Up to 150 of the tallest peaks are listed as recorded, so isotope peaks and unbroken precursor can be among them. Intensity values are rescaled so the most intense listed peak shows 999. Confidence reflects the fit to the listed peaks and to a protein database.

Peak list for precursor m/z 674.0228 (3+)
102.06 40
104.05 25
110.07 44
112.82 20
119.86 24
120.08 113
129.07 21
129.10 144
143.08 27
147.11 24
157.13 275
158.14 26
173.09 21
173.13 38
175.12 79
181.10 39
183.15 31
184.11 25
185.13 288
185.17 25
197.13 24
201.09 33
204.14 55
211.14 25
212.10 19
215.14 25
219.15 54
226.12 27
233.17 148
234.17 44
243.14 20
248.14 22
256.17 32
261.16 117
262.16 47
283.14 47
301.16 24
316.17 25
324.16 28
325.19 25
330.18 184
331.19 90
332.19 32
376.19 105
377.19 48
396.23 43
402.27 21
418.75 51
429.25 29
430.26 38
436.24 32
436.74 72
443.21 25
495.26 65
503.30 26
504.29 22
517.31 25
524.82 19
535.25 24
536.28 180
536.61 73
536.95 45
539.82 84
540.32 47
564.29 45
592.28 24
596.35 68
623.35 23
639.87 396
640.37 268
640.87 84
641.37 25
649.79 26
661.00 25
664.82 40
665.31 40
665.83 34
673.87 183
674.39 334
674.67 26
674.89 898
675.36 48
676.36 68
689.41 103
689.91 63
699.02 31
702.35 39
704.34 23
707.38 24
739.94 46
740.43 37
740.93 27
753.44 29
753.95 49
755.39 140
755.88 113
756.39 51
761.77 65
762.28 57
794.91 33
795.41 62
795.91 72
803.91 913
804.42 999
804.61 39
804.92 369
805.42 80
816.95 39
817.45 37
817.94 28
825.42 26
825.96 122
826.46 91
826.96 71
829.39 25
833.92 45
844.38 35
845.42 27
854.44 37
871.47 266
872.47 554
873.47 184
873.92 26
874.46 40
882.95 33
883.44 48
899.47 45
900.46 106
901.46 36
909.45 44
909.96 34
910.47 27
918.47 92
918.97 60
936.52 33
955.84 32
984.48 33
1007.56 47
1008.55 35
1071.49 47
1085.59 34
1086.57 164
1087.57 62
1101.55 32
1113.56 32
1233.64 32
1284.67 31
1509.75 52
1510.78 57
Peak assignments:
y_1 147.11
y_2 204.14
y_4 495.26
y_5 623.35
y_8 936.52
y_9 1007.56
y_13 2+ 755.39
y_14 2+ 803.91
y_15 2+ 854.44
y_16 2+ 882.95
y_17 2+ 918.47
b_2 185.13
b_3 256.17
y_1-H2O 129.10
y_14-H2O 2+ 794.91
y_17-H2O 2+ 909.45
b_5-H2O 396.23
a_2 157.13
int. PPE 324.16
E immonium 102.06
F immonium 120.08
a_2 M+1 158.14
y_14-H2O 2+ M+1 795.41
y_14-H2O 2+ M+2 795.91
y_14 2+ M+1 804.42
y_14 2+ M+2 804.92
y_14 2+ M+3 805.42
y_17-H2O 2+ M+1 909.96
y_17 2+ M+1 918.97
y_9 M+1 1008.55
Candidates:
1. LAAGTPPEFEAELAKYQGK, 0.99
Modified residues: none
Chemical formula: C92H142N22O29
Monoisotopic mass: 2019.0313 Da
Explained intensity: 34%
Backbone bonds with an ion: 11 of 18
Neutral mass: 2019.047 Da
Stretches of unproven order: L1-A2, P7-E10, E12-A14, Y16-Q17

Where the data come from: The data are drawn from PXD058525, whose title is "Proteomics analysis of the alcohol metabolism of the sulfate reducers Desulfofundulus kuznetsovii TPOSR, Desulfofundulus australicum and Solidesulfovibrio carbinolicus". Conditions of this sample: material: cells; genotype: wild type; treatment: electron donor: ethanol; dose: 20 mM; medium: sulfate basal medium with cobalt and vitamin B12; time: mid-exponential phase. The proteins were cleaved with trypsin. Instrument used: Orbitrap Exploris 480. Fragmentation used: HCD.